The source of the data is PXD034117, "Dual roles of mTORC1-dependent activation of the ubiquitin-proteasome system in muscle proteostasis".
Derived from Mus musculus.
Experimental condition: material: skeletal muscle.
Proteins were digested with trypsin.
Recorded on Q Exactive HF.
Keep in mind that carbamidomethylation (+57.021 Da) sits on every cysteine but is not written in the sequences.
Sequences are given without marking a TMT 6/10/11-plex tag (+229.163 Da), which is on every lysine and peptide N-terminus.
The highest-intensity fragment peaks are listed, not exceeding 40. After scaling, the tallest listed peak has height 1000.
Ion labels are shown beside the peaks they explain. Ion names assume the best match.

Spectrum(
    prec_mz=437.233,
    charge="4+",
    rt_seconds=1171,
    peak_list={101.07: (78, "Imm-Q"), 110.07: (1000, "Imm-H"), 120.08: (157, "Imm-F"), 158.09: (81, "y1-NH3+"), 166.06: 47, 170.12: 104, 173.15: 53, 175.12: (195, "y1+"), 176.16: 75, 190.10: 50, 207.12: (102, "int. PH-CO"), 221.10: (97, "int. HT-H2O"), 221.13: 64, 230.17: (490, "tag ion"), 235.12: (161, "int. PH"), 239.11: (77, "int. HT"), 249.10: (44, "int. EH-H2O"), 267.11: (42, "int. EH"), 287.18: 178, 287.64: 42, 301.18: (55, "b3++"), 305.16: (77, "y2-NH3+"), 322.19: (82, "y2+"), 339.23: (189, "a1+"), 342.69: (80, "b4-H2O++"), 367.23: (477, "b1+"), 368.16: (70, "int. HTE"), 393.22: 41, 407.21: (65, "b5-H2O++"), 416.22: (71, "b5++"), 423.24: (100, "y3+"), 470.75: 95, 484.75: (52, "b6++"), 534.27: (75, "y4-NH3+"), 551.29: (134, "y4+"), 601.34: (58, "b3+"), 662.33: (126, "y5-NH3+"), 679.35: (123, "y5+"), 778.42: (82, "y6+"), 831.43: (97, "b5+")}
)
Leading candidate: HPHTEHVQQTFR - 99%
Modified residues: only the fixed ones
Molecular formula: C74[13C]4H117N24[15N]O21
Calculated mass: 1744.8960 Da
Bond coverage: 9 of 11
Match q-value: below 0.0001
Taxon: Mus musculus
Stretches of unproven order: P2-H3, T4-E5